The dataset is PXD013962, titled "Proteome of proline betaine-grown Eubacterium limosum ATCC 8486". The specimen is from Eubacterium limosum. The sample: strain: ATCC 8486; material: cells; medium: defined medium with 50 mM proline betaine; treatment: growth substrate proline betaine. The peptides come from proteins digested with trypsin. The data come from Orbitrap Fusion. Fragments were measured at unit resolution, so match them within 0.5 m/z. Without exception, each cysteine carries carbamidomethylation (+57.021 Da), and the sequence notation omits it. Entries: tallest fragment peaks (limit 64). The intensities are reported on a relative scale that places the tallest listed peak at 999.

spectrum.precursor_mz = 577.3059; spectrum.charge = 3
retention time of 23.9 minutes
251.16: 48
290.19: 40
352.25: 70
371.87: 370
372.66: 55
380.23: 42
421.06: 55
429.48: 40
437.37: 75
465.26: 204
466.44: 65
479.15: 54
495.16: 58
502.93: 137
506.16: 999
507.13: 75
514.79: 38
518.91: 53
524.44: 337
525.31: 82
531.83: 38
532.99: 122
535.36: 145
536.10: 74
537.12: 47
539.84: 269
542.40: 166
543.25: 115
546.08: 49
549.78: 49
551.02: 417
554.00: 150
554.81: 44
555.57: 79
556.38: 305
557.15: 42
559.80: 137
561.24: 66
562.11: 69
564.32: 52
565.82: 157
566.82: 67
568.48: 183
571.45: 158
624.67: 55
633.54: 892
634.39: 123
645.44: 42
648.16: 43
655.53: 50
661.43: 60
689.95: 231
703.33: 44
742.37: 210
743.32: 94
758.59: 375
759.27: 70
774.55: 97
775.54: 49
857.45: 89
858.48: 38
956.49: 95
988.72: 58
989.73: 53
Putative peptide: LTHLPVIVDPSHGCGK
Probability: 0.99
Error: -1.3 ppm
Explained intensity: 54%
Order not fixed by the main ion series: P5-V6, S11-H12, G13-K16
Peak assignments: 352.25 [b3]; 371.87 [y7++]; 465.26 [b4]; 466.44 [b4 isotope]; 506.16 [y14+++]; 535.36 [y10++]; 539.84 [y15+++]; 571.45 [parent-H2O+++]; 633.54 [y12++]; 645.44 [y6]; 655.53 [b12++]; 661.43 [b6]; 689.95 [y13++]; 742.37 [y7]; 743.32 [y7 isotope]; 758.59 [y14++]; 774.55 [b7]; 775.54 [b7 isotope]; 857.45 [y8]; 858.48 [y8 isotope]; 956.49 [y9]; 988.72 [b9]